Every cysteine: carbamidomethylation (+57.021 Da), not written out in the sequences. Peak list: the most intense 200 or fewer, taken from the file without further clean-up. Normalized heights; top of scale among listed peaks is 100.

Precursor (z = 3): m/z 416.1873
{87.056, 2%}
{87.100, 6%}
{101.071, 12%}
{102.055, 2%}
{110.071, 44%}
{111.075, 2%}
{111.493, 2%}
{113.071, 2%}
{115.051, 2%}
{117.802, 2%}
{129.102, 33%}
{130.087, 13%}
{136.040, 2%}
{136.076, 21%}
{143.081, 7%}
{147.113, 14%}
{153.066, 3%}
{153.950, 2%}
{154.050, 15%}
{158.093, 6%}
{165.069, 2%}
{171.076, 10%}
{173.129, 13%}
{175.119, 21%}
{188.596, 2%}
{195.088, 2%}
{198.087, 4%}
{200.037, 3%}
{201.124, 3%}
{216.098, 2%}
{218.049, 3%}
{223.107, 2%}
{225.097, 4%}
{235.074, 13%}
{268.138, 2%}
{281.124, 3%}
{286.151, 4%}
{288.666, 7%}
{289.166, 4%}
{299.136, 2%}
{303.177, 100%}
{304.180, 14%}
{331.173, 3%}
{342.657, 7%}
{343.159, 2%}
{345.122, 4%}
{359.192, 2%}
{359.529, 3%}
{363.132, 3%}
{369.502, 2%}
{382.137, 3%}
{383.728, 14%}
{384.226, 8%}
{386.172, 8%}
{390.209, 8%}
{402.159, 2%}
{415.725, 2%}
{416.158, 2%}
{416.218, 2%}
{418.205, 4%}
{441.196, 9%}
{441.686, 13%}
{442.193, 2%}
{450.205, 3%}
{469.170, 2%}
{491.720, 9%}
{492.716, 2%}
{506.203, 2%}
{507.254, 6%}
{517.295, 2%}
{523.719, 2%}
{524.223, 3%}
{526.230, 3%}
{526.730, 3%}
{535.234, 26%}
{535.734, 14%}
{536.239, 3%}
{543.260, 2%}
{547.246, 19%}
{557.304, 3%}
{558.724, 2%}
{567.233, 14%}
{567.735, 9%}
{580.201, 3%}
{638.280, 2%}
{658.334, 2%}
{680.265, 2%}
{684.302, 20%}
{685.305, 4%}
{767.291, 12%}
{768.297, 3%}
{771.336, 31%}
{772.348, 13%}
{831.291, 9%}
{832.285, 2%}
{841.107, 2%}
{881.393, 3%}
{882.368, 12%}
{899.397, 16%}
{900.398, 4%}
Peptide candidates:
1. ISM[Oxidation]QSHEDQR | 99%
Elemental formula: C48H79N17O20S; Theoretical neutral mass: 1245.5408 Da; Matched intensity: 63%; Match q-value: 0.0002; Neutral mass: 1245.540 Da
Peak assignments: y1 (175.119), y2 (303.177), y3 (418.205), y4 (547.246), y5 (684.302), y5++ (342.657), y6 (771.336), y6++ (386.172), y7 (899.397), y7++ (450.205), y8++ (523.719), y9++ (567.233), b2 (201.124), y1-NH3 (158.093), y2-NH3 (286.151), y7-H2O (881.393), y7-NH3 (882.368), y7-H2O++ (441.196), y7-NH3++ (441.686), y8-CH4SO++ (491.720), y9-CH4SO++ (535.234), y9-NH3++ (558.724), a2 (173.129), int. QS-H2O (198.087), int. QS (216.098), int. SH (225.097), int. SM[Oxidation] (235.074), int. SM[Oxidation]Q-H2O (345.122), int. SM[Oxidation]Q (363.132), int. HED (382.137), int. SHED (469.170), imm(Q) (101.071), imm(E) (102.055), imm(H) (110.071), imm(H) iso1 (111.075), y2 iso1 (304.180), y5++ iso1 (343.159), y8++ iso1 (524.223), y9-CH4SO++ iso1 (535.734), y9-CH4SO++ iso2 (536.239), y9++ iso1 (567.735), y5 iso1 (685.305), y7 iso1 (900.398)

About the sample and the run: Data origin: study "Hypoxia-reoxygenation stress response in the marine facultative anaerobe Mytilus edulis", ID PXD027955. The sample is from Mytilus edulis. Experimental condition: material: digestive gland mitochondria; extract: phosphoprotein enrichment; treatment: normoxic control. The digesting enzyme was trypsin. The instrument in this experiment was Q Exactive.